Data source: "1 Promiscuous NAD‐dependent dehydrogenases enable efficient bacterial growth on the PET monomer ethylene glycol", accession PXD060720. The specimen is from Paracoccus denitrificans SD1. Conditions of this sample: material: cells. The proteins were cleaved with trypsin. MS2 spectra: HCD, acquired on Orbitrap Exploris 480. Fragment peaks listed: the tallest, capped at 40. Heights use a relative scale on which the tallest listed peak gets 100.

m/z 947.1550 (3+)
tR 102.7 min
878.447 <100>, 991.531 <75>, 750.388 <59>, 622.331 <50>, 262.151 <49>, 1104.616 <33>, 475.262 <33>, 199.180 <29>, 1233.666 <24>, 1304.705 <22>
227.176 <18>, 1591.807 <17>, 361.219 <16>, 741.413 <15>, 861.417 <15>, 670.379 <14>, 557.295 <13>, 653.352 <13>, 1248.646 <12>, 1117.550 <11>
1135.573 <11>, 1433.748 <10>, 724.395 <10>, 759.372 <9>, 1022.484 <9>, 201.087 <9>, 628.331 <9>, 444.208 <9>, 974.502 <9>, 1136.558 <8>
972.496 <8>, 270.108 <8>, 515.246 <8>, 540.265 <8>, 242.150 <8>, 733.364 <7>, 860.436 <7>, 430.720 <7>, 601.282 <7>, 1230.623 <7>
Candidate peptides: {"IITDNLASGSYLGTEAELLQQFNVSR": 0.99}
Mods: none
Elemental formula: C124H199N33O43
Precursor error: +1.1 ppm
Share of listed intensity explained: 89%
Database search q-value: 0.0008
Organism: Paracoccus denitrificans
Precursor neutral mass: 2838.443 Da
Order not shown by the fragments: T3-N5, S8-S10, Y11-L12, G13-T14, S25-R26
Ion assignments:
  878.447 y7
  991.531 y8
  750.388 y6
  622.331 y5
  262.151 y2
  1104.616 y9
  475.262 y4
  199.180 a2
  1233.666 y10
  1304.705 y11
  227.176 b2
  1591.807 y14
  361.219 y3
  741.413 b7
  861.417 y7-NH3
  670.379 b6
  557.295 b5
  653.352 b6-NH3
  1248.646 b12
  1117.550 b11-H2O
  1433.748 y12
  201.087 int(EA)
  444.208 int(ITDN)
  974.502 y8-NH3
  972.496 b10
  540.265 b5-NH3
  242.150 int(LQ)
  733.364 y6-NH3
  860.436 y7-H2O
  430.720 y7-H2O 2+